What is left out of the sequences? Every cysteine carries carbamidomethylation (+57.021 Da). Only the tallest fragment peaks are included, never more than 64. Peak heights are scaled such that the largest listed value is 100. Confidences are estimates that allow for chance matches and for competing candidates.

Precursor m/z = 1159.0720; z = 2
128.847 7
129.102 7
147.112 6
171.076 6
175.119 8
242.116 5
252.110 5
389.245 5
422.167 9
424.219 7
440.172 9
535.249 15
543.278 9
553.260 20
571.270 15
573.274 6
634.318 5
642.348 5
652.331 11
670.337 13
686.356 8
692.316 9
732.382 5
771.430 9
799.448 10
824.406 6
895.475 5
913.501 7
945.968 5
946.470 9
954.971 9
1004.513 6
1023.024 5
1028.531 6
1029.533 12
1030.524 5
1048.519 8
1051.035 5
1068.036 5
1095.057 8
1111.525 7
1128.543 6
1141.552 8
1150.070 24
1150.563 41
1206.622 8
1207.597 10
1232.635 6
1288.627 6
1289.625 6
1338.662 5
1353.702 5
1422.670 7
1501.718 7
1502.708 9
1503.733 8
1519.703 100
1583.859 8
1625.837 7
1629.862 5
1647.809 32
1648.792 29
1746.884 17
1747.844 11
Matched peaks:
- y1, 147.112
- y3, 389.245
- y7, 732.382
- y11, 1206.622
- y12, 1353.702
- b9, 1111.525
- y1-H2O, 129.102
- p-H2O 2+, 1150.070
- p-NH3 2+, 1150.563
Best candidate: KLGVENCYFPMFVSQGALEK
Estimated probability: 0.90
Calculated monoisotopic mass: 2316.1283 Da | Error: +0.5 ppm | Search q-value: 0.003 | From protein: Bifunctional glutamate/proline--tRNA ligase (EPRS1, A0AAA9TMZ2) | Location: 1076-1095 | Precursor neutral mass: 2316.129 Da | Order not shown by the fragments: K1-Y8, P10-V13, S14-A17, L18-E19

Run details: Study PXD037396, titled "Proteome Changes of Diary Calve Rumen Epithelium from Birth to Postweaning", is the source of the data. The sample was sourced from Bos taurus. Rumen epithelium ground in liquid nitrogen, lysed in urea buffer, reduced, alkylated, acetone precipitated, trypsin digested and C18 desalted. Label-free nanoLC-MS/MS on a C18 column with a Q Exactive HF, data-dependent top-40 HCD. Conditions of this sample: strain: Holstein; material: rumen epithelium. Enzymatic digestion was performed using trypsin. Spectra from Q Exactive HF, fragmentation method HCD.